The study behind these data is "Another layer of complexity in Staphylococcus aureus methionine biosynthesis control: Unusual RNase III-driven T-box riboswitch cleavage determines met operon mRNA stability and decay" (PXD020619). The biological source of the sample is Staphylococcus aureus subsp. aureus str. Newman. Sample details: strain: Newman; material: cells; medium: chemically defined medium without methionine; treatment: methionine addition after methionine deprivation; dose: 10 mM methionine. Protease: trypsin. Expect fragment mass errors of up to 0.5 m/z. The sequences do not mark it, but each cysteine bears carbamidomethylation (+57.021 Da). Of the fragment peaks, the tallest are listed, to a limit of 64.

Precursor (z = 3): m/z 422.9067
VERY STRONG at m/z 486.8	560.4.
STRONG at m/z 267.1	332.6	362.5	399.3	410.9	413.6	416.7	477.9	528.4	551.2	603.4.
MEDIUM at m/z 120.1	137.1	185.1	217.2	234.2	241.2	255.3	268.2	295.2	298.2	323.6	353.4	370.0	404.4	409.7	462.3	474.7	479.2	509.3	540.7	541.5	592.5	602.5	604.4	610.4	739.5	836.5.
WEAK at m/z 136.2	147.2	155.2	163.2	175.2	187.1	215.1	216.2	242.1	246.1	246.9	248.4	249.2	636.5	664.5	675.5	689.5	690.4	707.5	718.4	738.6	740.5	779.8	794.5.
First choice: FFK(+8)GDK(+8)ETLR(+10)
Confidence in the match: firm, 99%
Molecular formula: C39[13C]18H89N7[15N]8O16 | Theoretical neutral mass: 1265.6978 Da | Bonds covered: 8 of 9 | Species: Staphylococcus aureus | Observed mass: 1265.698 Da
Assigned peaks: 185.1 is y1; 267.1 is a2; 295.2 is b2; 298.2 is y2; 332.6 is y5^2+; 399.3 is y3; 477.9 is y8-H2O^2+; 486.8 is y8^2+; 528.4 is y4; 560.4 is y9^2+; 603.4 is b5; 604.4 is b5 iso1; 664.5 is y5; 739.5 is b6; 740.5 is b6 iso1; 836.5 is y7